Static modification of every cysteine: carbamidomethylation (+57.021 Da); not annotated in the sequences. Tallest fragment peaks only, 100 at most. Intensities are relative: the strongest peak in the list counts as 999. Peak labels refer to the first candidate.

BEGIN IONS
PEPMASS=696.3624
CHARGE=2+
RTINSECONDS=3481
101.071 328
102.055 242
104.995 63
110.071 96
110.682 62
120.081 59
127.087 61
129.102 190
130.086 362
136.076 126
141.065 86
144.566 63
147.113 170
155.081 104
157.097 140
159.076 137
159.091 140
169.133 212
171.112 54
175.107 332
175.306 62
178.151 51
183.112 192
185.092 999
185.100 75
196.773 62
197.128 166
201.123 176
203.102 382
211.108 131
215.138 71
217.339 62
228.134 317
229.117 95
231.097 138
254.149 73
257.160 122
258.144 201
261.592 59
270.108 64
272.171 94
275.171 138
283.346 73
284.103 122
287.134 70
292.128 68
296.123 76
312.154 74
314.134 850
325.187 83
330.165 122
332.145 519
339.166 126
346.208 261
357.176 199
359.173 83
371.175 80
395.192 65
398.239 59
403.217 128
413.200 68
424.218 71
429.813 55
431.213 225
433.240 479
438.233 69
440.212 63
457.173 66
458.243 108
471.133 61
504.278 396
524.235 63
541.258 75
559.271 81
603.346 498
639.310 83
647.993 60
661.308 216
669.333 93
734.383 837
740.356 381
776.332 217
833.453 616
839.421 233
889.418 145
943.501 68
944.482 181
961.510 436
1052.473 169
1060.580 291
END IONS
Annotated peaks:
147.113,y1
275.171,y2
346.208,y3
433.240,y4
504.278,y5
603.346,y6
734.383,y7
833.453,y8
961.510,y9
1060.580,y10
203.102,b2
332.145,b3
431.213,b4
559.271,b5
129.102,y1-18
130.086,y1-17
257.160,y2-18
258.144,y2-17
943.501,y9-18
944.482,y9-17
185.092,b2-18
314.134,b3-18
413.200,b4-18
541.258,b5-18
175.107,a2
403.217,a4
141.065,int. AS-18
159.076,int. AS
171.112,int. VA
201.123,int. EV-28
211.108,int. EV-18
228.134,int. VQ
229.117,int. EV
231.097,int. TE
287.134,int. SAQ
312.154,int. TEV-18
330.165,int. TEV
339.166,int. EVQ-18
357.176,int. EVQ
359.173,int. QVM
458.243,int. VQVM
101.071,imm Q
102.055,imm E
Peptide: TTEVQVMVASAQK, probability 0.99
Elemental formula: C58H102N16O21S | Precursor mass error: -1.7 ppm | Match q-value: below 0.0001 | Protein match: histidine--tRNA ligase (hars, A0A8C4DQP7) | Organism: Dicentrarchus labrax | Observed mass: 1390.710 Da | Residues the ladder does not order: none

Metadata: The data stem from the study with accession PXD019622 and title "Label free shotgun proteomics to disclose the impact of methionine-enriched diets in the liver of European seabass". The sample was taken from Dicentrarchus labrax. Conditions of this sample: material: liver; time: 85 days of feeding. Digestion of the proteins employed trypsin. Note that the instrument was Q Exactive.